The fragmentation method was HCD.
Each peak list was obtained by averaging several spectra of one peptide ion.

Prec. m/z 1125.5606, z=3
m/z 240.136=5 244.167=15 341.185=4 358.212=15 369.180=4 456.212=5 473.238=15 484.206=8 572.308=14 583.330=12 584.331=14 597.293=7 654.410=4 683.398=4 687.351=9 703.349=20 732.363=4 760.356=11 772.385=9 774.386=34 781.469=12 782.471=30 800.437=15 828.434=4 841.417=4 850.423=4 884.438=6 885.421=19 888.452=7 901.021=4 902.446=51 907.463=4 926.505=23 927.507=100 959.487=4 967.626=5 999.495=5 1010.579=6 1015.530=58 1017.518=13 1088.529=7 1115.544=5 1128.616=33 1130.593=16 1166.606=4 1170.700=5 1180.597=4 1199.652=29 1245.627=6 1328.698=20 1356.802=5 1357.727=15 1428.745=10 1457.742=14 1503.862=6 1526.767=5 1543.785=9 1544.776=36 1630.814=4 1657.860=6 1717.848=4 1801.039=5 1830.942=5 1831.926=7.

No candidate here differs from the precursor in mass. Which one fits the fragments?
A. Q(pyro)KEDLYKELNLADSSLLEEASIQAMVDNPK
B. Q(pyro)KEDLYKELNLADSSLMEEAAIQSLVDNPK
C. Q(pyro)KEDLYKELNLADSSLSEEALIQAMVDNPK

C
Matching b and y ions: 27 for A, 22 for B and 31 for C.

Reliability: 99%
Labelled peaks:
| m/z | ion |
|---|---|
| 244.167 | y(2)+ |
| 358.212 | y(3)+ |
| 473.238 | y(4)+ |
| 572.308 | y(5)+ |
| 703.349 | y(6)+ |
| 774.386 | y(7)+ |
| 902.446 | y(8)+ |
| 1015.530 | y(9)+ |
| 1128.616 | y(10)+ |
| 1199.652 | y(11)+ |
| 1328.698 | y(12)+ |
| 1457.742 | y(13)+ |
| 1544.776 | y(14)+ |
| 1657.860 | y(15)+ |
| 1831.926 | y(17)+ |
| 240.136 | b(2)+ |
| 369.180 | b(3)+ |
| 484.206 | b(4)+ |
| 597.293 | b(5)+ |
| 760.356 | b(6)+ |
| 888.452 | b(7)+ |
| 1130.593 | b(9)+ |
| 1428.745 | b(12)+ |
| 1543.785 | b(13)+ |
| 772.385 | b(13)++ |
| 1630.814 | b(14)+ |
| 1717.848 | b(15)+ |
| 1830.942 | b(16)+ |
| 959.487 | b(17)++ |
| 1088.529 | b(19)++ |
| 1180.597 | b(21)++ |
| 456.212 | y(4)-NH3+ |
| 884.438 | y(8)-H2O+ |
| 885.421 | y(8)-NH3+ |
| 999.495 | b(8)-H2O+ |
| 850.423 | b(15)-H2O++ |
| 907.463 | b(16)-NH3++ |
| 1115.544 | b(20)-NH3++ |
| 341.185 | a(3)+ |
| 732.363 | a(6)+ |